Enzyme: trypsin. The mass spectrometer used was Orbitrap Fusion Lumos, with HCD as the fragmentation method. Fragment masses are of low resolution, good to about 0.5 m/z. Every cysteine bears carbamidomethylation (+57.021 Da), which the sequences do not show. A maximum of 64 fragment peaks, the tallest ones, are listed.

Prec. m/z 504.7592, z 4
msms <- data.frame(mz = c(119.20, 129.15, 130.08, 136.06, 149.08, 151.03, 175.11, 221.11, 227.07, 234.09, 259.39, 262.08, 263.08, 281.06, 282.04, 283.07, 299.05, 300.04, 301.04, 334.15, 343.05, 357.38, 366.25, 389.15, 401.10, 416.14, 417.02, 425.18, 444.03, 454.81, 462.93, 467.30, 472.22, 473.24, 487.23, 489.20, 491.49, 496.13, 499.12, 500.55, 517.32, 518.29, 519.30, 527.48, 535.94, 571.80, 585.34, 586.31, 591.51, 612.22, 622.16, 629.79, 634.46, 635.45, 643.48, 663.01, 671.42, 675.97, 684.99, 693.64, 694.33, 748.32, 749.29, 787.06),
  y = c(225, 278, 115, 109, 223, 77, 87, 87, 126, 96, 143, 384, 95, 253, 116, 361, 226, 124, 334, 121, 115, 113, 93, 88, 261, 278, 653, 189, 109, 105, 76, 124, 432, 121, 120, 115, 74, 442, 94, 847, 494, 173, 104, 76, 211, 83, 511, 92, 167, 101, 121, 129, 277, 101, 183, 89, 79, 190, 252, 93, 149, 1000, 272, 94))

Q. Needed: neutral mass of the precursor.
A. Subtract 1.00728 from the m/z and multiply the result by 4: 2015.008 Da.

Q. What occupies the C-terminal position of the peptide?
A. K, lysine.

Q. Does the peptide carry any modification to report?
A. Nope.

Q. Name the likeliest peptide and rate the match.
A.
* EDAKWTSQHSDTLTLRK (confidence 0.99)

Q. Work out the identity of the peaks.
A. 227.07 b2-H2O, 366.25 b6^2 or y6^2, 416.14 y3 or a4, 467.30 y8^2, 500.55 precursor-H2O^4, 517.32 y4, 518.29 y4 M+1, 535.94 y9^2, 634.46 b11-H2O^2 or y11-H2O^2, 643.48 y11^2 or b11^2, 787.06 y13^2

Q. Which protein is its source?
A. La-related protein 1 (Larp1, Q6ZQ58), residues 1056 to 1072.

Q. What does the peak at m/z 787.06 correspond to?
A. m/z 787.06 = y13^2; the last 13 residues (WTSQHSDTLTLRK), charge 2+.

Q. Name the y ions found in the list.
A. y4, y8, y9 and y13.

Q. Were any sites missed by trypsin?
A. 2 left uncut: after K4 and R16.